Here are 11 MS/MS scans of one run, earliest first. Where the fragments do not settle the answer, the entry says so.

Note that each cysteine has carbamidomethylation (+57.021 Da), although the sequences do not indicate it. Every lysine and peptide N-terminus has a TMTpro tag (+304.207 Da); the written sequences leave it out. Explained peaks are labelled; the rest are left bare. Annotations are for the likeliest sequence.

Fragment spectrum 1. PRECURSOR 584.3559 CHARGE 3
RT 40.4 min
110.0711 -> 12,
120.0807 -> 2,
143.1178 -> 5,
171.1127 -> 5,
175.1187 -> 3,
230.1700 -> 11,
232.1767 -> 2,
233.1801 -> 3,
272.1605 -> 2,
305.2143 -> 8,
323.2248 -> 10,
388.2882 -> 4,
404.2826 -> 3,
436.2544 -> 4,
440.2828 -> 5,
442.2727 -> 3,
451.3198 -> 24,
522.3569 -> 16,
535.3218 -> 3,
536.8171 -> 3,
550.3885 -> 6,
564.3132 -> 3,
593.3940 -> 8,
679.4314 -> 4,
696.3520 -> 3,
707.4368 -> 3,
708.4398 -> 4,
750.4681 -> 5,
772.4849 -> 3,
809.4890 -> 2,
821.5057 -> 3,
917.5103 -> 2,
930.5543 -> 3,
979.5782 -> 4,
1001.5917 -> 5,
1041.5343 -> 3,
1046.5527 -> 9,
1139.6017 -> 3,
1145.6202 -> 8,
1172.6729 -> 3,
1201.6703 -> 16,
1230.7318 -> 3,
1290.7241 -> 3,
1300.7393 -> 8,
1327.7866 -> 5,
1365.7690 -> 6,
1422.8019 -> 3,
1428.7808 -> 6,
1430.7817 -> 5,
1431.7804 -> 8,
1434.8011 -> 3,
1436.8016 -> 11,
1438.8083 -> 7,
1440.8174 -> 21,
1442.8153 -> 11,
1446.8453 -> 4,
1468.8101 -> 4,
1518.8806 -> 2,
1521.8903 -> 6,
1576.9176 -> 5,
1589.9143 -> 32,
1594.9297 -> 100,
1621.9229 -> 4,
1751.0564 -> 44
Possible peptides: unknown

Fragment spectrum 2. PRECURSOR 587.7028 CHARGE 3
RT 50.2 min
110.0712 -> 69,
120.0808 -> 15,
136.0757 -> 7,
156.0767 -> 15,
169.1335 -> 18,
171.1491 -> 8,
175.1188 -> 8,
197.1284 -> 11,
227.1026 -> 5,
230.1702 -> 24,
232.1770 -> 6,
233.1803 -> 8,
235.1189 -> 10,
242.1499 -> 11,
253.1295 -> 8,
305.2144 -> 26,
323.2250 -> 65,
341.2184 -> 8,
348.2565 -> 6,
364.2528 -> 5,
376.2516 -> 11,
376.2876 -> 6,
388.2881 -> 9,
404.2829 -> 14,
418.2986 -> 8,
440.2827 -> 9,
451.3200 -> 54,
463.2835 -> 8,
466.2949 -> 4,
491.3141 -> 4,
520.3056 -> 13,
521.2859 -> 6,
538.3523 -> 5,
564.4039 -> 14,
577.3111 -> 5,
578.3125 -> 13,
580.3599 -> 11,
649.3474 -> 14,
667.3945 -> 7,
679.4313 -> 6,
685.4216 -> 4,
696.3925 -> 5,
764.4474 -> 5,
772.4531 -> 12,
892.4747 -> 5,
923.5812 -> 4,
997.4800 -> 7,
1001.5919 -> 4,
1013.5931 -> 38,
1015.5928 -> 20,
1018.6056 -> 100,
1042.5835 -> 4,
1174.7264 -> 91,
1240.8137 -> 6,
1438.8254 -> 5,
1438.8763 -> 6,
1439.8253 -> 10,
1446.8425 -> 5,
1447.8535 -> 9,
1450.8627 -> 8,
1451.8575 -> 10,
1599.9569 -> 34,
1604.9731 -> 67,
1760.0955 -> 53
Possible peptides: not identified

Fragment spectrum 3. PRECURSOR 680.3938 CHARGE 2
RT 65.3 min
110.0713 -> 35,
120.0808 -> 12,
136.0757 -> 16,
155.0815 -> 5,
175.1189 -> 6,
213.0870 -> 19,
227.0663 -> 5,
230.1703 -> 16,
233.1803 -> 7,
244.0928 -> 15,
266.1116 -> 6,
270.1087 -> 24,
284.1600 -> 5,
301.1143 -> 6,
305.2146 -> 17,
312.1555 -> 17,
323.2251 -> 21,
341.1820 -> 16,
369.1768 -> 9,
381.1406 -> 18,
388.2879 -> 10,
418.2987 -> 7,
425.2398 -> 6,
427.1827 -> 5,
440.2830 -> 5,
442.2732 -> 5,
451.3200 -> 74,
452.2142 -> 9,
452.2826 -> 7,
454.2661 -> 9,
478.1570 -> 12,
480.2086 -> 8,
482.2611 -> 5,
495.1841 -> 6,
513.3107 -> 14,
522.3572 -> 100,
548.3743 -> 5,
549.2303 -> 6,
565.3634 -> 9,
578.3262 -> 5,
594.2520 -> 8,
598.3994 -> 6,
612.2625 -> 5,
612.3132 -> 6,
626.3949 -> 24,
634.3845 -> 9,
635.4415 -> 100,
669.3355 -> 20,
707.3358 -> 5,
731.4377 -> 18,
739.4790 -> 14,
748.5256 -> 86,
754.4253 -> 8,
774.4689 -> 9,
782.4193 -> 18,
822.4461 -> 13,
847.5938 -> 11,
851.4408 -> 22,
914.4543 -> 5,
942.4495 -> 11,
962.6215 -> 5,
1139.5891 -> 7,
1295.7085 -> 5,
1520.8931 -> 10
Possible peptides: unassigned

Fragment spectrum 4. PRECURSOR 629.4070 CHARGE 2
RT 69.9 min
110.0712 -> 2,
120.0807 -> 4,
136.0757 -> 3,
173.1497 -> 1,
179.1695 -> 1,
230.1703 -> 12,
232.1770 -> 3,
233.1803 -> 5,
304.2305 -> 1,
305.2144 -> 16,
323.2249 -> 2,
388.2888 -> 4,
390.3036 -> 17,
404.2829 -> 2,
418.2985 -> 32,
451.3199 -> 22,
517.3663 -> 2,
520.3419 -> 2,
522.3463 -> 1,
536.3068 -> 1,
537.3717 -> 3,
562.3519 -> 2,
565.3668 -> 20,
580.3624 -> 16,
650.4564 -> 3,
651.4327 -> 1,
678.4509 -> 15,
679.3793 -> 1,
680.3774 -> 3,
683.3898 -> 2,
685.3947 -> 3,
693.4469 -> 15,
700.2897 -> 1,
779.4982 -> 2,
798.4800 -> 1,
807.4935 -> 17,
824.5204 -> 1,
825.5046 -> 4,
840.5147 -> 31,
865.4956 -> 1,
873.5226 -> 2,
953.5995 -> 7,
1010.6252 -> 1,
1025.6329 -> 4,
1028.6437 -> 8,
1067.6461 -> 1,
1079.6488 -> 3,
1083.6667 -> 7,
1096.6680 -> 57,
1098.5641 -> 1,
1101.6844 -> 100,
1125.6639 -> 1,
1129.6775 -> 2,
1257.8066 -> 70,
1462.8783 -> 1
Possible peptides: unassigned

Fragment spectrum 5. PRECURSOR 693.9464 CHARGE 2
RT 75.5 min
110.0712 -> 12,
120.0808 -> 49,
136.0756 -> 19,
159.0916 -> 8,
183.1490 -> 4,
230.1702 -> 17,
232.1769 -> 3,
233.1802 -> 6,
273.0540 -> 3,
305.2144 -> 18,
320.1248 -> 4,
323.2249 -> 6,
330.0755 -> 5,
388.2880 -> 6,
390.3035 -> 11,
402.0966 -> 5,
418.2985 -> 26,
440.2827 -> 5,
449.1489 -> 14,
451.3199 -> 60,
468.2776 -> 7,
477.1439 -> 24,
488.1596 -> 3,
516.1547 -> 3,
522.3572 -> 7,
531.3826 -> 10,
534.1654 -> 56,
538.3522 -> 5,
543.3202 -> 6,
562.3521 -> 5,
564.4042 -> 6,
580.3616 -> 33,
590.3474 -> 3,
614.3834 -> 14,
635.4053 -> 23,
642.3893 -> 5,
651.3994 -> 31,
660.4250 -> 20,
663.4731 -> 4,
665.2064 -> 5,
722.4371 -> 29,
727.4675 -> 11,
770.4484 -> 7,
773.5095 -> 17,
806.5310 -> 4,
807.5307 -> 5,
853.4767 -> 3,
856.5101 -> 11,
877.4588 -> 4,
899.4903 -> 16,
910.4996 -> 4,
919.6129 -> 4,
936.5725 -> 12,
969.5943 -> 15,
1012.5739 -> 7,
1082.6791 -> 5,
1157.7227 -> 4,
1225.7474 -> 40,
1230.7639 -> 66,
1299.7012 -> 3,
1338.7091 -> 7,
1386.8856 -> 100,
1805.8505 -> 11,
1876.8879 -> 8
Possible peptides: unassigned

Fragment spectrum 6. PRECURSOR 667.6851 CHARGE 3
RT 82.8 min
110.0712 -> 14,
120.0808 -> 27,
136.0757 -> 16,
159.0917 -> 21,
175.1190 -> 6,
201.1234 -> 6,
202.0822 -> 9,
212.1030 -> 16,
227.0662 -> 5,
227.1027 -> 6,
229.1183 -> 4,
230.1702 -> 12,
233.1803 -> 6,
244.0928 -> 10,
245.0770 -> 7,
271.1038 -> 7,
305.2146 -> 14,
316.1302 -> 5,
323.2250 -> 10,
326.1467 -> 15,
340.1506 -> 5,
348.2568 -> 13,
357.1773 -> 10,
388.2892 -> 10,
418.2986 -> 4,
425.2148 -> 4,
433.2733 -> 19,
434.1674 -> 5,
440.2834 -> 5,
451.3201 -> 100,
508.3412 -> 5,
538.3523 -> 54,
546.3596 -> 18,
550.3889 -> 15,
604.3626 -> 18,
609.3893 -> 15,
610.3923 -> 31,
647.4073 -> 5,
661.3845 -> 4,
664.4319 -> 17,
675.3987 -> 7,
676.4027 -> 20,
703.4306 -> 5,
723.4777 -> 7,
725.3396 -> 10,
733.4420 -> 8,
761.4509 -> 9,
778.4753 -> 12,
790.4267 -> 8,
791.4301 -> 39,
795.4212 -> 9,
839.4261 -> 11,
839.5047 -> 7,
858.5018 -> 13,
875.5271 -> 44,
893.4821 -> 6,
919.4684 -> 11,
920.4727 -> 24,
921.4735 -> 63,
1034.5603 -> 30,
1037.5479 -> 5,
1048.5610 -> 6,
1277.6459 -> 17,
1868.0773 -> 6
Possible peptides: not identified

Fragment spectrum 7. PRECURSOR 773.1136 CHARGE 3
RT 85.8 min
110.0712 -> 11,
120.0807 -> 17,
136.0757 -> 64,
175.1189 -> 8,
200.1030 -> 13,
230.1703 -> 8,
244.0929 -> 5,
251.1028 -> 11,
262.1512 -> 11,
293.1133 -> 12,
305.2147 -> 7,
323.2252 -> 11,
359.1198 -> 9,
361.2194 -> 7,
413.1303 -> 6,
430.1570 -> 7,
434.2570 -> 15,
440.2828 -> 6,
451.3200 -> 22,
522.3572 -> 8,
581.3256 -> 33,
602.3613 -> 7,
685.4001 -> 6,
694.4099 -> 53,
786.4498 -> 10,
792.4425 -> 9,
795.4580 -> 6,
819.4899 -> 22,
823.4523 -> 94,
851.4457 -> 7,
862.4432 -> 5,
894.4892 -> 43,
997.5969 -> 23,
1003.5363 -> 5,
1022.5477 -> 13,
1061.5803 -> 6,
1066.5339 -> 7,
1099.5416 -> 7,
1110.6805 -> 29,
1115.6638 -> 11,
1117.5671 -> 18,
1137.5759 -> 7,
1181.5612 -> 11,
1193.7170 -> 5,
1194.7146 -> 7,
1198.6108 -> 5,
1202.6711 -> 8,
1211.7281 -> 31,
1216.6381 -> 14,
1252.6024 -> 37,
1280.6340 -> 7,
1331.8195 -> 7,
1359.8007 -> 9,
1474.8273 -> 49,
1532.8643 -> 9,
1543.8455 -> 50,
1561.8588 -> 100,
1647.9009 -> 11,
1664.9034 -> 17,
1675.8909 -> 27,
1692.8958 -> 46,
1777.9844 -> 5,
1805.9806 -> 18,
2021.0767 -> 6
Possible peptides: unknown

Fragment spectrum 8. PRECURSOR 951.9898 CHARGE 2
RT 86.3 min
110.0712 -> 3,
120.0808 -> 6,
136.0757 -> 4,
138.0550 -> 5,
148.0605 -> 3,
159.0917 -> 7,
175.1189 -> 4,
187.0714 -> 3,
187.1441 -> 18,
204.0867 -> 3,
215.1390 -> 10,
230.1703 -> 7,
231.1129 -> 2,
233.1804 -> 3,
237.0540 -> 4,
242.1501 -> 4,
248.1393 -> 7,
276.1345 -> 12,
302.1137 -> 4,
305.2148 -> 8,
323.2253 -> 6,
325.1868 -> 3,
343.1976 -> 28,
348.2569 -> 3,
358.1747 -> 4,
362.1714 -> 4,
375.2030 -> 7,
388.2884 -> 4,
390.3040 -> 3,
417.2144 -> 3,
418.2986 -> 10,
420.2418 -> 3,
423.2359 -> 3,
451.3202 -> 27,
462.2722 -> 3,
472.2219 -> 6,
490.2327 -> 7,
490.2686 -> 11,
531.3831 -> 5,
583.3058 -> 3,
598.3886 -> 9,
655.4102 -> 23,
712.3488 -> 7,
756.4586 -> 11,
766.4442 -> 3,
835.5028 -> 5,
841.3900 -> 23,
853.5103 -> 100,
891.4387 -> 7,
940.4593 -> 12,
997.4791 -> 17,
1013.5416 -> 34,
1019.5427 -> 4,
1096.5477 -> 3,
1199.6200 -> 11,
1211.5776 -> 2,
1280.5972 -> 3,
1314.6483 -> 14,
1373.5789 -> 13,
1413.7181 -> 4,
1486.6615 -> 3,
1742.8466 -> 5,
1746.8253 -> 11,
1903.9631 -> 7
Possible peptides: no peptide assigned

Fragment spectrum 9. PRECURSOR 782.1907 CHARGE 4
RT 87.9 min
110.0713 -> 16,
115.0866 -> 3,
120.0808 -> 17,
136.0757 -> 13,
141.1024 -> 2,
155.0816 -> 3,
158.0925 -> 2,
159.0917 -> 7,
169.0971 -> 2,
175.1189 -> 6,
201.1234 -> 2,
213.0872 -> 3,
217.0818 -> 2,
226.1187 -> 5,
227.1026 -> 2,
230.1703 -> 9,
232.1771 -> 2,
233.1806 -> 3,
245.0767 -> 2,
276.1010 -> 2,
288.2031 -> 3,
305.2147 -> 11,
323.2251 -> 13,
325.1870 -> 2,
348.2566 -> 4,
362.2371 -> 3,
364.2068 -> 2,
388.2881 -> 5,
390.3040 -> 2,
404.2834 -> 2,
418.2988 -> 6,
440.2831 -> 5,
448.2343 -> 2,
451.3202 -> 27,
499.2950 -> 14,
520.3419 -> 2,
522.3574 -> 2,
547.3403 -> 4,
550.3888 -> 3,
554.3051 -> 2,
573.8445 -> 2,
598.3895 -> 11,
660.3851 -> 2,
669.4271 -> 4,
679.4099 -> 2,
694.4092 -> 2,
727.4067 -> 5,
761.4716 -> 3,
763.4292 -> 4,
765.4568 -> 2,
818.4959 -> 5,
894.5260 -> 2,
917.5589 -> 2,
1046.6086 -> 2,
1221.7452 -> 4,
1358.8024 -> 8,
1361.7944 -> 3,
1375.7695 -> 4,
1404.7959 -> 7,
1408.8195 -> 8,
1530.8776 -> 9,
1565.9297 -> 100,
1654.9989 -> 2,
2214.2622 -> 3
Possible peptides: unidentified

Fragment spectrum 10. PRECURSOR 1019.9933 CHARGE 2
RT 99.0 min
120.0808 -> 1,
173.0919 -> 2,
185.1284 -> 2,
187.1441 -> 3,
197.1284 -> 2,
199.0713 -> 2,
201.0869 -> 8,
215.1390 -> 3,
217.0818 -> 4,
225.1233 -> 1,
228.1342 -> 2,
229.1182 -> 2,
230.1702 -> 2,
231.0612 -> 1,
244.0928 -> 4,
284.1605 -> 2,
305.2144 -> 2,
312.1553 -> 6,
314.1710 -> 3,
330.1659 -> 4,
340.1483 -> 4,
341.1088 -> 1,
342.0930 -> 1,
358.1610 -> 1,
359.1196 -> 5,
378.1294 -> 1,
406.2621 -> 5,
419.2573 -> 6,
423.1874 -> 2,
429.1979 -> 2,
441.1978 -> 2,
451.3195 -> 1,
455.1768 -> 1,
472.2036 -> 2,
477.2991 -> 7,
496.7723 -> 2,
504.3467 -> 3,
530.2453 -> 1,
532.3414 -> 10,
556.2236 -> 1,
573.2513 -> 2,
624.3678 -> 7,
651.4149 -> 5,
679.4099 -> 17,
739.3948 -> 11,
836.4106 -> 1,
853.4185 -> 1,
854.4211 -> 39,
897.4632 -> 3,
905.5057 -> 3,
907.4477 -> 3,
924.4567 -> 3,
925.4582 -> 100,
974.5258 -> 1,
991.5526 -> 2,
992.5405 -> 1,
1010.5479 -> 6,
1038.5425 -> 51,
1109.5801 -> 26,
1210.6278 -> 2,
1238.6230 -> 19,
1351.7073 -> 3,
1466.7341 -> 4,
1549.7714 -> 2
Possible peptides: unassigned

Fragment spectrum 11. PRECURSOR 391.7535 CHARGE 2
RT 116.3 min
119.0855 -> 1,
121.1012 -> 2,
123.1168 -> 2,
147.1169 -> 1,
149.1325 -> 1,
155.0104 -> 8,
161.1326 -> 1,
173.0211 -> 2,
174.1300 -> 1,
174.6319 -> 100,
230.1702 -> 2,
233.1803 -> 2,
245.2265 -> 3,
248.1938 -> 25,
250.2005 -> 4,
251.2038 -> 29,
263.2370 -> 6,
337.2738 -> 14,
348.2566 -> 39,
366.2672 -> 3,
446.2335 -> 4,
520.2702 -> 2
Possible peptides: not identified

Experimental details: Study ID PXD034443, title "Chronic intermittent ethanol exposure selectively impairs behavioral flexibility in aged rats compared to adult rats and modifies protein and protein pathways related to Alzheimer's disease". The sample was prepared from Rattus norvegicus. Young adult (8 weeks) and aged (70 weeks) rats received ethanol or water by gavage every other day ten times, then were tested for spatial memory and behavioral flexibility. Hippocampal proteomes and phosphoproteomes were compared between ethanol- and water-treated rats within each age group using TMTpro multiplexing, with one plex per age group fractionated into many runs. Sample conditions: material: hippocampus; time: young adult (8 weeks old at start); tmt mix: ethanol gavage and water gavage rats; fraction: 16. Proteins were subjected to digestion with trypsin. These spectra were measured on Q Exactive HF.